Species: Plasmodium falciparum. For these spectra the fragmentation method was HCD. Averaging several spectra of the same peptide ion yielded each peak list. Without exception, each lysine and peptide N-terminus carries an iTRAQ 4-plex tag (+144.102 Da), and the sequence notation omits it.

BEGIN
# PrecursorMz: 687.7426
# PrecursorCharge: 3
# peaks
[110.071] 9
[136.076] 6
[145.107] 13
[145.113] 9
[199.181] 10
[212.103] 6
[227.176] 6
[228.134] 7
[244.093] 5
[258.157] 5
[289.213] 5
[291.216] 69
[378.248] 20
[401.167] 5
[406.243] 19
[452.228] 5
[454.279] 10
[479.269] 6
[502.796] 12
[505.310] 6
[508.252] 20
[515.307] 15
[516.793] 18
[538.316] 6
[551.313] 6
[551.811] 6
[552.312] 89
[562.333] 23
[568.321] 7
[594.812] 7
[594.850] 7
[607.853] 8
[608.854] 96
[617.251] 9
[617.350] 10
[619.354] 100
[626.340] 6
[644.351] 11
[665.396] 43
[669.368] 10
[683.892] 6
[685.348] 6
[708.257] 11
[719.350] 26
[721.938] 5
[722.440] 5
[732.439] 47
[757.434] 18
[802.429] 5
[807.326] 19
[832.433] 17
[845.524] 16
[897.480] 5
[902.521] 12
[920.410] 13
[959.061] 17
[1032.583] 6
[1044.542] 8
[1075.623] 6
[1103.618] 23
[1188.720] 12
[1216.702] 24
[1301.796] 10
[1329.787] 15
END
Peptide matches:
1. IMSRPFGVALLIGGVDK (99%)
Elemental formula: C89[13C]6H161N23[15N]2O23S
Order not fixed by the main ion series: M2-V8
Annotation: y1 (291.216), y2 (406.243), y3 (505.310), y4 (562.333), y5 (619.354), y6 (732.439), y7 (845.524), y16(2+) (902.521), b8 (1032.583), b8(2+) (516.793), b9 (1103.618), b9(2+) (552.312), b10 (1216.702), b10(2+) (608.854), b11 (1329.787), b11(2+) (665.396), b12(2+) (721.938), a9 (1075.623), a10 (1188.720), a11 (1301.796), LL-CO internal (199.181), LL internal (227.176), GVA internal (228.134), whole tag (145.107), b12(2+) isotope (722.440)